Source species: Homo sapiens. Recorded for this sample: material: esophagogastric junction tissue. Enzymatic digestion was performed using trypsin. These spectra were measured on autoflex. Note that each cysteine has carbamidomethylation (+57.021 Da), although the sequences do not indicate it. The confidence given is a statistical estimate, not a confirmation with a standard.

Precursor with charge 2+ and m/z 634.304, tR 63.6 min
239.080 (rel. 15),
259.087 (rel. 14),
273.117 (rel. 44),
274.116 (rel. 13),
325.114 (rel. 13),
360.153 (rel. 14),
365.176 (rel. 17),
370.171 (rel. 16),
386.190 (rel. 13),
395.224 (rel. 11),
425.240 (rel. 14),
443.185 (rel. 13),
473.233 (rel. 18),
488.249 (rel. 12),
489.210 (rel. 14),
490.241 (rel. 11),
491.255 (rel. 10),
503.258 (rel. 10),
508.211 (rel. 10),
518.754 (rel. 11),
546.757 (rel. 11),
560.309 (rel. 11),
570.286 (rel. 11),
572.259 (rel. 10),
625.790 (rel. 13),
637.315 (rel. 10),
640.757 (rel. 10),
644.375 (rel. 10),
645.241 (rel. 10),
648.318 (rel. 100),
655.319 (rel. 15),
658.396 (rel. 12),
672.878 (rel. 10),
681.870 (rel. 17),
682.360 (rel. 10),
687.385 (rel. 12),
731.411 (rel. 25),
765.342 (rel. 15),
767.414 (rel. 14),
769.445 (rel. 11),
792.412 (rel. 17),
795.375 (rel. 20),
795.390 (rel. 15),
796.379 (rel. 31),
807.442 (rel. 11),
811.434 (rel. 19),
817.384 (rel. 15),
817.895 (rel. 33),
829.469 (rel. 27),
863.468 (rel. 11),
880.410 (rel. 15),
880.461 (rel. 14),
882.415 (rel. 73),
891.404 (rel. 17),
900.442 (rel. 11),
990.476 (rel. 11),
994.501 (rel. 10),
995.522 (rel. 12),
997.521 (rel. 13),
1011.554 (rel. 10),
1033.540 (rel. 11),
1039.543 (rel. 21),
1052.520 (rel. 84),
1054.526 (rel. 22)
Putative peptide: SQGISFPSWMK, probability 99%
Modified residues: none
Chemical formula: C58H86N14O16S
Monoisotopic mass: 1266.6067 Da
Intensity explained: 32%
Measured neutral mass: 1266.593 Da
Residues the ladder does not order: S1-Q2, P7-W9, M10-K11
Assignments:
239.080 (rel. 15) ?,
259.087 (rel. 14) ?,
273.117 (rel. 44) b3,
274.116 (rel. 13) ?,
325.114 (rel. 13) ?,
360.153 (rel. 14) ?,
365.176 (rel. 17) ?,
370.171 (rel. 16) ?,
386.190 (rel. 13) ?,
395.224 (rel. 11) ?,
425.240 (rel. 14) ?,
443.185 (rel. 13) ?,
473.233 (rel. 18) b5,
488.249 (rel. 12) ?,
489.210 (rel. 14) ?,
490.241 (rel. 11) ?,
491.255 (rel. 10) ?,
503.258 (rel. 10) ?,
508.211 (rel. 10) ?,
518.754 (rel. 11) ?,
546.757 (rel. 11) ?,
560.309 (rel. 11) ?,
570.286 (rel. 11) ?,
572.259 (rel. 10) ?,
625.790 (rel. 13) p-NH3^2+,
637.315 (rel. 10) ?,
640.757 (rel. 10) ?,
644.375 (rel. 10) ?,
645.241 (rel. 10) ?,
648.318 (rel. 100) y5,
655.319 (rel. 15) ?,
658.396 (rel. 12) ?,
672.878 (rel. 10) ?,
681.870 (rel. 17) ?,
682.360 (rel. 10) ?,
687.385 (rel. 12) ?,
731.411 (rel. 25) ?,
765.342 (rel. 15) ?,
767.414 (rel. 14) ?,
769.445 (rel. 11) ?,
792.412 (rel. 17) ?,
795.375 (rel. 20) ?,
795.390 (rel. 15) y6,
796.379 (rel. 31) ?,
807.442 (rel. 11) ?,
811.434 (rel. 19) ?,
817.384 (rel. 15) ?,
817.895 (rel. 33) ?,
829.469 (rel. 27) ?,
863.468 (rel. 11) ?,
880.410 (rel. 15) ?,
880.461 (rel. 14) ?,
882.415 (rel. 73) y7,
891.404 (rel. 17) ?,
900.442 (rel. 11) ?,
990.476 (rel. 11) b9,
994.501 (rel. 10) ?,
995.522 (rel. 12) y8,
997.521 (rel. 13) ?,
1011.554 (rel. 10) ?,
1033.540 (rel. 11) ?,
1039.543 (rel. 21) ?,
1052.520 (rel. 84) y9,
1054.526 (rel. 22) ?